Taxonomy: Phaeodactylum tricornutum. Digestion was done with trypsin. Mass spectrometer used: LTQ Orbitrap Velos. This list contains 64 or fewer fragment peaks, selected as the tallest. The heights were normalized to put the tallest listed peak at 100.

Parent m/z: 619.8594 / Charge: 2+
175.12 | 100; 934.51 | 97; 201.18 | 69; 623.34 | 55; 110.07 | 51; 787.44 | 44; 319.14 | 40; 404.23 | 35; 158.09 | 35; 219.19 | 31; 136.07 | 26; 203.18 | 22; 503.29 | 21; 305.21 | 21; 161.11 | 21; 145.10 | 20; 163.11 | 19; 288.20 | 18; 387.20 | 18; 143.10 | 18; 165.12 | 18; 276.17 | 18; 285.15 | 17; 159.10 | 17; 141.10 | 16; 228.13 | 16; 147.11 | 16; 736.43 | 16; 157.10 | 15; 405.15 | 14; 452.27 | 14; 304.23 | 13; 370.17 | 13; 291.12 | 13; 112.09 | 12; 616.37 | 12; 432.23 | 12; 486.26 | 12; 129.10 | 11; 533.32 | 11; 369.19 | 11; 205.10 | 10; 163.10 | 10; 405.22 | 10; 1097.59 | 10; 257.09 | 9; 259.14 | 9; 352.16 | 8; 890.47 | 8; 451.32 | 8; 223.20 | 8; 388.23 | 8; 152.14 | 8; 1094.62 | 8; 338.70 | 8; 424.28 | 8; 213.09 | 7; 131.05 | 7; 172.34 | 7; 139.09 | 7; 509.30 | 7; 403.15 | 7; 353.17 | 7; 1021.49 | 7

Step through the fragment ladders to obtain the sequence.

The precursor m/z of 619.8594 at charge 2+ translates to a neutral mass of 1237.704 Da.

From a start of water plus a proton (19.018), the y ions read from the C-terminal end:
y1 175.12: +156.10 = R
y2 276.17: +101.05 = T
y3 404.23: +128.06 = Q
y4 503.29: +99.06 = V
y5 616.37: +113.08 = L/I
y7 787.44: +171.07 = a gap that may be G + N (this step gives no order)
From the end of the y ladder to the whole peptide (MH+): 451.27 = F with the terminal +304.21

b ladder as read from the N-terminus, with a proton (1.007) as the base:
b1 452.27: +451.26 = F with the terminal +304.21
b2 509.30: +57.03 = G
b3 623.34: +114.04 = N
b4 736.43: +113.09 = L/I

Peptide matched to the spectrum: (+304.21)-FGNIVQTR, computed mass 1237.709 Da. The steps do not tell L from I, so the letters chosen there are not shown by the ladders.

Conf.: 0.99
Fragment assignments: 112.09 = imm R-17, 158.09 = y1-17, 175.12 = y1, 259.14 = y2-17, 276.17 = y2, 285.15 = GNI internal, 387.20 = y3-17, 404.23 = y3, 424.28 = a1, 452.27 = b1, 486.26 = y4-17, 503.29 = y4, 509.30 = b2, 616.37 = y5, 623.34 = b3, 736.43 = b4, 787.44 = y7